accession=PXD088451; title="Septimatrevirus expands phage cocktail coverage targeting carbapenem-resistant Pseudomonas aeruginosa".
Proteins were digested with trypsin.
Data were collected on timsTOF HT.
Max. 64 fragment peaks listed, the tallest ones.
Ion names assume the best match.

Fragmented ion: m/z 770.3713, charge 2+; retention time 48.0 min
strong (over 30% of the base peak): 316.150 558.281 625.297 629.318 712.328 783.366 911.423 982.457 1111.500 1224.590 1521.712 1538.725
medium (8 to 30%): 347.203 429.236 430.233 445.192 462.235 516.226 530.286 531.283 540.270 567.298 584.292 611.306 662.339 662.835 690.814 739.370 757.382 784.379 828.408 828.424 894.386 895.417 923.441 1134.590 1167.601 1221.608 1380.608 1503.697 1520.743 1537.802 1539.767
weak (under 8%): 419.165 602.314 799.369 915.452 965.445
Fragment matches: b3 316.150, y3 347.203, b4 429.236, y4 462.235, a5 530.286, b5-H2O 540.270, b5 558.281, b6-H2O 611.306, y5 625.297, b6 629.318, y12++ 662.339, y12++ isotope 662.835, y6 712.328, b7-H2O 739.370, b7 757.382, y7 783.366, b8 828.408, y8-NH3 894.386, y8 911.423, b9 915.452, y9-NH3 965.445, y9 982.457, y10 1111.500, y11 1224.590
Assignment: TDVLEAQASYDTAR (0.99)
Modifications: none | Elemental formula: C64H102N18O26 | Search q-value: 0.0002 | Measured neutral mass: 1538.728 Da